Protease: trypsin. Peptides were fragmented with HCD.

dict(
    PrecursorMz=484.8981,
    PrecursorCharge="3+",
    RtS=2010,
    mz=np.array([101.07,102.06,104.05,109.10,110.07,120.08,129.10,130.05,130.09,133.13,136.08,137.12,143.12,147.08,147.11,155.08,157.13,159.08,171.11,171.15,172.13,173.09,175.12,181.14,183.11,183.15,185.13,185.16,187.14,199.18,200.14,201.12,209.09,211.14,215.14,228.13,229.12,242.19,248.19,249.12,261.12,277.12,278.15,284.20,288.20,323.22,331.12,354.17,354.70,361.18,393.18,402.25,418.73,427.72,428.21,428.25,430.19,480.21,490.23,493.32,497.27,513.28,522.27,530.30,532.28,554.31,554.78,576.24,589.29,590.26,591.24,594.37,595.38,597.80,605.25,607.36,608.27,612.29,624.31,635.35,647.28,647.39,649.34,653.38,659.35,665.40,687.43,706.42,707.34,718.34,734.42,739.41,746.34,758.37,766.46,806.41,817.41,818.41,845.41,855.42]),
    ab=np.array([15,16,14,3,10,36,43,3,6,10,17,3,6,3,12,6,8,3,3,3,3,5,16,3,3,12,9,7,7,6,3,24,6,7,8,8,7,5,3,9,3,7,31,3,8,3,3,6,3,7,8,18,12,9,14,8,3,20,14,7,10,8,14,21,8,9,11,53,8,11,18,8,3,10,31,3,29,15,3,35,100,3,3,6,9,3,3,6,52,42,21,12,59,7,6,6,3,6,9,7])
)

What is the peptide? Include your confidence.
1) [Acetyl]-RFDDAVVQSDMK, firm, 99%

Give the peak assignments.
imm(Q) 101.07, imm(M) 104.05, imm(F) 120.08, y1-H2O 129.10, y1-NH3 130.09, y1 147.11, y2-NH3 261.12, y2 278.15, int. QSD 331.12, y6^2+ 354.17, y3 393.18, int. VQSD 430.19, y4 480.21, b4 576.24, y5-H2O 590.26, y5-NH3 591.24, y5 608.27, b5 647.28, y6 707.34, b6 746.34, y7 806.41, b7 845.41

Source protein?
Heat shock cognate 71 kDa protein (HSPA8, P11142), residues 77 to 88.

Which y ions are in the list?
y1, y2, y3, y4, y5, y6 and y7.

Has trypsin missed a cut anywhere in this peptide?
It contains 1, located after R1.